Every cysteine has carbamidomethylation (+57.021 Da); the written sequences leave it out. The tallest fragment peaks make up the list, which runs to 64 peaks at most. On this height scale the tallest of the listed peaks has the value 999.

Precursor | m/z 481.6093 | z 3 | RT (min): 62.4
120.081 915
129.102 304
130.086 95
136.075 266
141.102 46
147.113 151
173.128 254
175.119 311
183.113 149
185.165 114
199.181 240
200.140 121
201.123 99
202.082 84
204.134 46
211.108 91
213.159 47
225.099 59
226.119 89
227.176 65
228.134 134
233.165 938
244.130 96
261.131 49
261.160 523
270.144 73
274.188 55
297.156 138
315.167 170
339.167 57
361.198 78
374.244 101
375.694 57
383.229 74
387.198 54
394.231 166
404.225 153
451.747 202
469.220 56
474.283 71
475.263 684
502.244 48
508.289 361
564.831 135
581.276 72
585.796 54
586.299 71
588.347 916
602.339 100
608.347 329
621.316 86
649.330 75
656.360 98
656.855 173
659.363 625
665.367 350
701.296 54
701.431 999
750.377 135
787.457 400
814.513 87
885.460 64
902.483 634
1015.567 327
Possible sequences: {"INSLIDKGQLWR": 0.99}
Molecular formula: C65H107N19O18
Calculated monoisotopic mass: 1441.8041 Da
Matched intensity: 37%
Backbone bonds with an ion: 11 of 11
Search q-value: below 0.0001
Protein: Peptidase S54 rhomboid domain-containing protein (KIW84_056921, A0A9D5AHF4)
Location: 160-171
Order not fixed by the main ion series: none
Peak assignments: 175.12 y1, 200.14 a2, 211.11 b2-NH3, 228.13 b2, 297.16 b3-H2O, 315.17 b3, 361.20 y2, 394.23 y6++, 451.75 y7++, 474.28 y3, 508.29 y8++, 564.83 y9++, 602.34 y4, 608.35 y10++, 656.36 b6, 656.86 y11-NH3++, 659.36 y5, 665.37 y11++, 787.46 y6, 885.46 y7-NH3, 902.48 y7, 1015.57 y8

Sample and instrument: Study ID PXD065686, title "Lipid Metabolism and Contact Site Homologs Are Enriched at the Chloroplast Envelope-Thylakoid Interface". The sample derives from Lathyrus oleraceus. Recorded for this sample: material: chloroplast membrane fraction; extract: sucrose gradient membrane fraction, in-gel tryptic digest. Cleaved with trypsin. Data acquired on Orbitrap Eclipse.